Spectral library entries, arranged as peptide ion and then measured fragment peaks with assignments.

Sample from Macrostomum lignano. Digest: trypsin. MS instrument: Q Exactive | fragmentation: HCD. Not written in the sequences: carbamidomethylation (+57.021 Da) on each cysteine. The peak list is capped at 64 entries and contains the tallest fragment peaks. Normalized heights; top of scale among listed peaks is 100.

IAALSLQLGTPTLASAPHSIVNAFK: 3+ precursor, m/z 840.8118
101.072 Th / 19 (Q immonium)
110.071 Th / 13 (H immonium)
120.081 Th / 41 (F immonium)
129.102 Th / 47 (y1-H2O)
130.086 Th / 9 (y1-NH3)
131.082 Th / 10 (int GT-CO)
136.076 Th / 23
143.118 Th / 12 (int LG-CO)
147.113 Th / 17 (y1)
155.118 Th / 8
157.134 Th / 53 (a2)
159.076 Th / 9 (int GT)
159.092 Th / 19
171.113 Th / 16 (int LG)
173.128 Th / 22 (int LS-CO)
175.119 Th / 10
181.097 Th / 18 (int TP-H2O)
183.113 Th / 10 (y3++)
183.149 Th / 9
185.129 Th / 97 (b2)
197.128 Th / 12
199.108 Th / 19 (int TP)
201.124 Th / 25 (int LS)
211.145 Th / 24
212.103 Th / 9
214.155 Th / 11 (int LQ-CO)
235.119 Th / 9 (int PH)
242.150 Th / 30 (int LQ)
254.150 Th / 26 (int ALS-H2O)
256.166 Th / 100 (b3)
272.161 Th / 21 (int ALS)
294.182 Th / 43 (y2)
296.196 Th / 12
312.191 Th / 9 (int PTL)
324.227 Th / 8
325.187 Th / 40
329.182 Th / 22 (int SLQ)
339.166 Th / 10
341.254 Th / 11
343.197 Th / 17 (int AALS)
355.197 Th / 8
355.234 Th / 8 (int LQL)
365.217 Th / 11 (y3)
367.234 Th / 28
383.228 Th / 11 (int PTLA)
385.243 Th / 10 (int ALSL)
424.253 Th / 9
438.273 Th / 31 (b5-H2O)
442.265 Th / 10 (int LSLQ)
452.248 Th / 15
456.281 Th / 12 (b5)
479.260 Th / 12 (y4)
513.301 Th / 8
523.286 Th / 12
578.328 Th / 9 (y5)
719.384 Th / 8 (y14-H2O++)
750.943 Th / 8
776.922 Th / 14 (y15++)
777.426 Th / 16 (y15++ 13C)
778.442 Th / 12 (y7)
1012.560 Th / 38 (y9)
1170.620 Th / 14 (y11)
1241.662 Th / 10 (y12)
2314.875 Th / 8
Confidence: 90%
Alternative assignments: IAASLLQLGTPTLASAPHSIVNAFK (5%)